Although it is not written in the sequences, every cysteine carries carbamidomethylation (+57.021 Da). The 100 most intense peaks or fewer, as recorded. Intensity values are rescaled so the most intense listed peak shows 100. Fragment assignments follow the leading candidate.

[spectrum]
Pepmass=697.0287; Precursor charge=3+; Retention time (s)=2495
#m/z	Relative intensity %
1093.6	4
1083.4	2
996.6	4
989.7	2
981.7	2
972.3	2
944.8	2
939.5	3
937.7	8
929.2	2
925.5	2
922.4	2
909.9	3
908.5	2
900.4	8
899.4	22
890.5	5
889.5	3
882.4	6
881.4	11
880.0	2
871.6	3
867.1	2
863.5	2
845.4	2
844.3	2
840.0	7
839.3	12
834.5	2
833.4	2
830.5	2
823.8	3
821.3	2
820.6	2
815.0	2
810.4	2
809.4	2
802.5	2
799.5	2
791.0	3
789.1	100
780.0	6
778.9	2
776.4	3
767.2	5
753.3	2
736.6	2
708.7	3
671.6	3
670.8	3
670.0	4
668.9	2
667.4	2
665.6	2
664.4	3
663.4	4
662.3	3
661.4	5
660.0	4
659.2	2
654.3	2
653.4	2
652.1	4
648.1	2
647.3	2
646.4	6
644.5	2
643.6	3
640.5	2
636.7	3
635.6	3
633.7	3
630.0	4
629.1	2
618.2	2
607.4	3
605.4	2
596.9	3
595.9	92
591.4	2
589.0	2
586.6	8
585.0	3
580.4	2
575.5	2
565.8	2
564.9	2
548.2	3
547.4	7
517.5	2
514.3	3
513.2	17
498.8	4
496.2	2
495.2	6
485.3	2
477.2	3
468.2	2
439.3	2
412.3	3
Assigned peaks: 412.3 [b_5]; 513.2 [b_6]; 514.3 [b_6 isotope]; 595.9 [y_11^2+ or b_13^2+]; 789.1 [y_15^2+]; 839.3 [y_16^2+]; 881.4 [b_10-18 or y_8-18]; 899.4 [b_10 or y_8]
Proposed peptides:
1) GASPVTPSTTPPPPTDPQLTK [0.90]
Modifications: none | Theoretical neutral mass: 2088.0739 Da | Error: -4.6 ppm | Explained intensity: 49% | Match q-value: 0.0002 | Protein: Centrosomal protein of 170 kDa protein B (Cep170b, Q80U49) | Species: Mus musculus | Neutral mass: 2088.064 Da

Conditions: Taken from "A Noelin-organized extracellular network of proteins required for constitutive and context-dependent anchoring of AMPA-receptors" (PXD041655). The study's record names Mus musculus and Rattus norvegicus. Conditions of this sample: method: Orbitrap Elite, nanoLC-MS/MS, CID top-10, positive; genotype: wild type; treatment: affinity purification with anti-GluA1-4 antibody mix. The peptides come from proteins digested with trypsin. Fragmentation was done with CID. Expect fragment mass errors of up to 0.5 m/z.